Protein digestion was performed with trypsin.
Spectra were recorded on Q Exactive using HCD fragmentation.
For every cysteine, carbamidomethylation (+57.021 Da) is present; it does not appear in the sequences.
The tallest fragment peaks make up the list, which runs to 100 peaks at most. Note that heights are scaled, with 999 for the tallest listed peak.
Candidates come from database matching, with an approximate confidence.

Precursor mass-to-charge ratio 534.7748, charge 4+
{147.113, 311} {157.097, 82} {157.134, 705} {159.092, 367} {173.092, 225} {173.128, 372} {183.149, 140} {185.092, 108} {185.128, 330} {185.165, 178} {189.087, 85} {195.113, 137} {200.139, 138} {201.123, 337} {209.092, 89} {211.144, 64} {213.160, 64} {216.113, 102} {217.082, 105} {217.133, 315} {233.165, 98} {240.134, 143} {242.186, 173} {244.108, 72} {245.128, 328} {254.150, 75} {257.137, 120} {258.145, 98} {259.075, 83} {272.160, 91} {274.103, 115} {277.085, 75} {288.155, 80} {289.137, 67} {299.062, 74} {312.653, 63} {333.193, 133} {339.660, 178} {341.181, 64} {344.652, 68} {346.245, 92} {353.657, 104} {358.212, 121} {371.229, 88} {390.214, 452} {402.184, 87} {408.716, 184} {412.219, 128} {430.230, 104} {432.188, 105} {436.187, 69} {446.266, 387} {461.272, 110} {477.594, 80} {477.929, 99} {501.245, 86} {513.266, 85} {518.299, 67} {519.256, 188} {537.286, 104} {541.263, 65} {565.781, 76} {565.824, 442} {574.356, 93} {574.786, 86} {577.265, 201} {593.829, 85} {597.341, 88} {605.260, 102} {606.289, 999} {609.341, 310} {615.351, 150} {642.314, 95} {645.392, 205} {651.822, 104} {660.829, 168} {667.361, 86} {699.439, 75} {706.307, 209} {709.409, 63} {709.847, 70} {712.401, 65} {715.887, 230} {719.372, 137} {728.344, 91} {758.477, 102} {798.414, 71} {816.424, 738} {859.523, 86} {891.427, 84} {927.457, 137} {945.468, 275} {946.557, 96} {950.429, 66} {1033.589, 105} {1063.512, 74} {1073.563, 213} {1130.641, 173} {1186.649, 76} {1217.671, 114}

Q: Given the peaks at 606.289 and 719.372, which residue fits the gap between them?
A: The two peaks differ by 113.083; this matches leucine or isoleucine (L/I), residue mass 113.084.

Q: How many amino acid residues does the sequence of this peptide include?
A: The peptide is 18 residues long.

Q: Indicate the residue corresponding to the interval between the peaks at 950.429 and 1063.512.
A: Taking the difference yields 113.083, in agreement with leucine or isoleucine (L/I), residue mass 113.084.

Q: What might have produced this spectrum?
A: TAKEM[Oxidation]EPFLKEPLSEGWK (99%)

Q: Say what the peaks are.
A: 147.11 [y1]; 159.09 [immonium W]; 173.09 [b2]; 173.13 [internal-LS-CO]; 183.15 [internal-PL-CO]; 189.09 [internal-SE-CO]; 200.14 [internal-AK]; 201.12 [internal-LS]; 211.14 [internal-PL]; 216.11 [internal-GW-CO]; 217.08 [internal-SE]; 217.13 [internal-PF-CO]; 240.13 [internal-KE-H2O]; 242.19 [internal-LK]; 244.11 [internal-GW]; 245.13 [internal-PF]; 258.15 [internal-KE]; 259.08 [internal-EM[Oxidation]-H2O]; 274.10 [internal-SEG]; 277.09 [internal-EM[Oxidation]]; 289.14 [b5^2]; 333.19 [y2]; 344.65 [b6-H2O^2]; 353.66 [b6^2]; 358.21 [internal-PFL]; 371.23 [internal-LKE]; 390.21 [y3]; 402.18 [b7^2]; 408.72 [y7^2]; 412.22 [b4-H2O]; 430.23 [b4]; 477.59 [y12^3]; 477.93 [y12^3 iso1]; 501.25 [y4-H2O]; 513.27 [b5-CH4SO]; 518.30 [internal-FLKE]; 519.26 [y4]; 537.29 [y9^2]; 577.27 [b5]; 593.83 [y10^2]; 606.29 [y5]; 615.35 [internal-PFLKE]; 642.31 [b6-CH4SO]; 651.82 [b11-H2O^2]; 660.83 [b11^2]; 667.36 [y11^2]; 706.31 [b6]; 712.40 [internal-PFLKEP]; 715.89 [y12^2]; 719.37 [y6]; 798.41 [y7-H2O]; 816.42 [y7]; 927.46 [y8-H2O]; 945.47 [y8]; 950.43 [b8]; 1063.51 [b9]; 1073.56 [y9]; 1186.65 [y10]